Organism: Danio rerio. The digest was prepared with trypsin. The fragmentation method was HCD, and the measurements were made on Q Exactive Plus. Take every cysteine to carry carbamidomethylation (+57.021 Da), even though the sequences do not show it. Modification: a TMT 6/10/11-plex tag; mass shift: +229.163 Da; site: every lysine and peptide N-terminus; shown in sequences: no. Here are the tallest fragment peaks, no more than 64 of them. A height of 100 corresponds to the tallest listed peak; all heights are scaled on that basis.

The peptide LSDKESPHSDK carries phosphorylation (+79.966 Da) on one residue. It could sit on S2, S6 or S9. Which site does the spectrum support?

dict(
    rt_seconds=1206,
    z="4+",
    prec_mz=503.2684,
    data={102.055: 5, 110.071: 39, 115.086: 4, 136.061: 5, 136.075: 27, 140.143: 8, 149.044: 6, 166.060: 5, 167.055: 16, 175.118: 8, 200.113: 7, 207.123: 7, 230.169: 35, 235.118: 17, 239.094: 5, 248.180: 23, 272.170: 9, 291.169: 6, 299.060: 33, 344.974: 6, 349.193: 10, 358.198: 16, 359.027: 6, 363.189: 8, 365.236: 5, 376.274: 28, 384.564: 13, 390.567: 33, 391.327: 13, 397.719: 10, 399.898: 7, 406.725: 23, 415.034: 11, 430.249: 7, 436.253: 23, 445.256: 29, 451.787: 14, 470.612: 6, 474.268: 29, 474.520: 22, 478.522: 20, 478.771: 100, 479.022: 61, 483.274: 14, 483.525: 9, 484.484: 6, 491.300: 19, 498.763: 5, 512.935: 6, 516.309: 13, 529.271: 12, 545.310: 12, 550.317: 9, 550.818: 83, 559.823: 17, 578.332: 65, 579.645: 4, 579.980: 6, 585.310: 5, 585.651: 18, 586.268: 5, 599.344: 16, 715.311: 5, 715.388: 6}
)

The modified site is S6, giving LSDKES[Phospho]PHSDK. Compatible with y4^2+ at 358.198, y5^2+ at 406.725 and y3 at 578.332: S6. Not compatible: S9. The ion evidence from b4^2+ at 451.787, b5^2+ at 516.309 and b3 at 545.310 matches a modified S6 and not a modification on S2.

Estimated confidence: 99%
Marked peaks: {"376.274": "y1 +K", "491.300": "y2 +D", "578.332": "y3 +S", "715.388": "y4 +H", "358.198": "y4^2+", "406.725": "y5^2+ +P", "545.310": "b3 +LSD", "451.787": "b4^2+ +K", "516.309": "b5^2+ +E", "349.193": "y4-H2O^2+", "397.719": "y5-H2O^2+", "550.818": "b6-H3PO4^2+", "599.344": "b7-H3PO4^2+", "478.771": "precursor-H3PO4^4+", "498.763": "precursor-H2O^4+", "207.123": "internal-PH-CO", "235.118": "internal-PH", "102.055": "imm. E", "110.071": "imm. H", "230.169": "intact tag", "479.022": "precursor-H3PO4^4+ M+1"}